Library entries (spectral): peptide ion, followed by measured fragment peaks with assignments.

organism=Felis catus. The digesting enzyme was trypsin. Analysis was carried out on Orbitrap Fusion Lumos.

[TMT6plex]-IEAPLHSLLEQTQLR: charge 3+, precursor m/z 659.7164
110.071 69 [immonium H], 120.080 20,
175.118 13 [y1], 178.238 10,
207.087 3 [internal HS-H2O], 225.097 7 [internal HS],
230.170 13 [tag ion], 243.133 4 [internal LE],
315.258 4 [a1], 341.145 3,
343.253 5 [b1], 376.275 6,
431.771 11, 434.234 4,
445.768 28 [b6++], 466.280 6,
472.296 18 [b2], 475.287 8,
480.279 35 [b7-H2O++], 489.284 45 [b7++],
515.338 5 [a3], 517.309 4 [y4],
521.291 12, 522.823 7,
536.820 9 [b8-H2O++], 543.333 49 [b3],
545.827 5 [b8++], 586.411 9,
593.863 3, 594.264 5,
602.364 4 [b9++], 603.832 7 [y10-H2O++],
612.837 5 [y10++], 620.360 4,
628.340 4 [y5-NH3], 634.376 5,
640.386 22 [b4], 645.366 20 [y5],
653.712 23 [parent-H2O+++], 666.888 4 [b10++],
691.396 10, 695.313 11,
725.474 22 [a5], 753.469 100 [b5],
756.400 4 [y6-H2O], 760.418 11,
774.409 35 [y6], 778.428 25,
810.339 15, 863.521 4,
873.502 5, 887.492 46 [y7],
891.511 15, 921.372 4,
939.381 16, 942.608 3,
1000.575 31 [y8], 1069.605 3 [y9-H2O],
1070.590 4 [y9-NH3], 1086.449 10,
1087.607 76 [y9], 1097.588 5,
1164.724 3, 1224.665 10 [y10]
P(correct): 99%

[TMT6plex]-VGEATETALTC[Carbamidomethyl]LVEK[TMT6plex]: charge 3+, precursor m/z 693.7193
110.071 8, 120.081 14,
133.043 10 [immonium C(cam)], 175.119 6,
197.128 6, 201.123 5,
213.087 9, 230.170 30 [tag ion],
246.127 6 [internal C[Carbamidomethyl]L-CO], 257.171 7,
262.085 10 [internal TC[Carbamidomethyl]], 274.121 6 [internal C[Carbamidomethyl]L],
324.686 16, 335.191 8,
375.169 7 [internal LTC[Carbamidomethyl]], 376.275 69 [y1],
389.207 14, 399.712 13,
437.229 6, 441.232 11,
445.749 6, 450.237 66,
459.241 18, 485.755 49,
487.307 11 [a3], 494.760 13,
505.317 100 [y2], 513.334 11,
515.302 12 [b3], 535.786 9,
551.301 10, 552.817 5,
566.811 19, 586.338 22 [b4],
601.333 8, 601.827 19,
604.385 93 [y3], 628.385 10,
646.370 12, 660.402 11,
669.375 5 [b5-H2O], 687.386 26 [b5],
717.470 31 [y4], 742.356 8,
786.367 15, 788.435 6 [a6],
791.443 5, 816.427 40 [b6],
842.911 11, 848.427 14,
862.475 8, 873.459 7,
877.497 35 [y5], 899.469 22 [b7-H2O],
917.474 24 [b7], 960.521 8 [a8],
970.501 11 [b8-H2O], 978.544 29 [y6],
984.466 12, 988.510 71 [b8],
1070.571 9, 1101.595 23 [b9],
1184.632 16 [b10-H2O], 1202.640 7 [b10]
P(correct): 99%

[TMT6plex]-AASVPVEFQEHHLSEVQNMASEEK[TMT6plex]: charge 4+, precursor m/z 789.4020
101.071 8 [immonium Q], 104.053 6 [immonium M],
110.071 14 [immonium H], 120.080 10 [immonium F],
230.170 24 [tag ion], 243.109 7 [internal QN],
251.150 5 [internal HL], 301.208 5 [b1],
326.170 5 [internal PVE], 328.202 14,
372.244 8 [b2], 376.276 37 [y1],
377.738 7, 459.276 18 [b3],
487.306 5 [y2-H2O], 505.318 48 [y2],
540.332 7 [b4-H2O], 558.344 73 [b4],
587.975 9 [b14+++], 616.350 5 [y3-H2O],
621.657 13, 624.986 21,
630.989 49 [b15+++], 634.361 32 [y3],
654.680 9, 658.301 5,
664.012 22 [b16+++], 669.688 5,
670.022 8, 706.700 23 [b17+++],
712.873 17 [b11++], 721.392 100 [y4],
739.037 10, 744.713 31 [b18+++],
754.465 11 [b6], 767.401 15,
774.417 11 [y5-H2O], 780.898 5,
781.400 45 [b12++], 792.429 76 [y5],
837.943 42 [b13++], 872.454 12 [b14-H2O++],
881.460 15 [b14++], 883.507 22 [b7],
911.448 7, 923.469 20 [y6],
931.984 13, 936.975 26 [b15-H2O++],
945.474 6, 945.979 75 [b15++],
981.516 10, 986.506 5 [b16-H2O++],
995.513 56 [b16++], 1004.024 9,
1008.459 8, 1030.578 10 [b8],
1037.510 14 [y7], 1050.013 6,
1059.542 25 [b17++], 1116.563 11 [b18++],
1195.100 6, 1235.588 6,
1287.676 12 [b10], 1424.735 12 [b11]
P(correct): 99%

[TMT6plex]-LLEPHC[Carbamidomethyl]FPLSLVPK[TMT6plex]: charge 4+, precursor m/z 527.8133
102.055 6 [immonium E], 110.071 11 [immonium H],
120.081 14 [immonium F], 136.076 13,
172.151 6, 173.128 6,
183.149 12 [internal PL-CO], 211.144 11 [internal PL],
230.170 17 [tag ion], 233.630 6,
237.168 26 [y2++], 280.165 11,
284.161 10, 343.254 8 [b1],
354.502 6, 363.209 11,
372.216 17, 376.275 33 [y1],
396.253 9, 398.748 19,
399.241 9, 442.322 8,
444.762 10, 457.296 23,
457.340 10, 473.329 100 [y2],
476.265 9, 490.266 29 [b6++],
500.340 9, 513.800 8,
518.295 17, 532.326 8,
549.801 8, 557.385 16 [a3],
563.800 61 [b7++], 565.802 6,
585.381 28 [b3], 596.398 18,
621.350 8, 625.461 6,
642.377 42, 654.868 7,
655.431 9, 667.475 8 [y4-H2O],
668.871 15 [b9++], 695.465 9,
698.389 9, 703.379 54 [b10-H2O++],
709.373 8, 712.381 12 [b10++],
725.414 14, 743.426 29,
759.918 10 [b11-H2O++], 787.415 9,
819.488 14 [b5], 844.418 17,
845.507 7, 886.473 8,
925.531 23, 932.711 6,
979.523 10 [b6], 1268.447 7,
1724.170 9, 1819.605 7
P(correct): 99%

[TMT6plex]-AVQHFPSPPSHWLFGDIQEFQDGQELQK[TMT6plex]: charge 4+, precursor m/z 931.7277
101.071 12 [immonium Q], 110.071 45 [immonium H],
120.080 52 [immonium F], 178.238 32,
190.083 10, 230.170 55 [tag ion],
231.112 10, 258.108 14 [internal QE],
276.132 12 [internal FQ], 301.115 17 [internal QDG],
319.203 15, 333.200 75 [b4++],
376.276 100 [y1], 400.276 17 [b2],
406.734 35 [b5++], 487.307 20 [y2-NH3],
489.773 23 [b7-H2O++], 504.334 94 [y2],
528.334 99 [b3], 562.638 9,
565.298 17, 617.418 95 [y3],
637.398 15 [a4], 641.335 9,
665.393 97 [b4], 678.346 33 [b16+++],
693.874 22, 698.869 30 [b11-H2O++],
700.926 15, 707.875 55 [b11++],
718.369 13 [internal PPSHWL], 728.457 15 [y4-H2O],
746.460 72 [y4], 755.176 10,
758.728 10 [b18+++], 761.364 11,
778.917 11, 784.466 25 [a5],
786.367 11, 786.920 26,
800.915 44 [b12++], 812.460 81 [b5],
846.695 9, 857.457 53 [b13++],
921.408 10, 927.452 14,
968.542 11, 978.542 15 [b7-H2O],
984.469 43, 984.971 78,
996.546 25 [b7], 1017.015 98 [b16++],
1037.480 22, 1041.004 20,
1041.507 37, 1046.566 56 [y7],
1059.558 14, 1073.561 24 [b17++],
1137.587 36 [b18++], 1150.577 11,
1157.578 17, 1174.621 14 [y8],
1202.106 31 [b19++], 1221.567 25
P(correct): 99%

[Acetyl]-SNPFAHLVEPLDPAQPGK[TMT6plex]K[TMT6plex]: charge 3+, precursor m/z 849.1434
101.070 4 [immonium Q], 110.071 11 [immonium H],
120.080 4 [immonium F], 209.103 6 [internal AH],
217.133 8 [internal PF-CO], 223.155 6 [internal HL-CO],
226.082 7 [b2-H2O], 230.170 19 [tag ion],
244.092 4 [b2], 245.127 4 [internal PF],
251.150 9 [internal HL], 297.155 7 [internal PAQ],
313.150 4 [a3], 316.165 7 [internal PFA],
322.187 5 [internal AHL], 326.170 13 [internal VEP],
332.208 5, 341.145 14 [b3],
350.218 6 [internal HLV], 376.275 14 [y1],
444.307 24 [y4++], 453.224 4 [internal PFAH],
460.219 7 [a4], 471.188 4 [b4-NH3],
479.261 7 [internal HLVE], 488.214 19 [b4],
499.824 6 [y5-NH3++], 505.319 5,
508.337 7 [y5++], 550.300 4,
559.251 12 [b5], 566.309 4 [internal PFAHL],
576.357 7, 583.869 5 [y7-NH3++],
591.879 4, 592.381 100 [y7++],
649.895 8 [y8++], 668.314 8 [a6],
696.309 23 [b6], 705.399 4,
729.482 5, 730.481 8,
754.963 31 [y10++], 768.113 4 [y17+++],
790.555 6 [y3], 802.450 14,
804.435 6, 809.393 16 [b7],
819.484 7 [y11++], 869.018 9 [y12++],
886.606 4, 887.607 62 [y4],
908.461 15 [b8], 925.559 4 [y13++],
998.640 5 [y5-NH3], 1015.666 4 [y5],
1025.630 6, 1026.630 10,
1028.638 5, 1037.504 13 [b9],
1183.755 21 [y7], 1298.779 4 [y8],
1362.667 5 [b12], 1508.914 5 [y10]
P(correct): 99%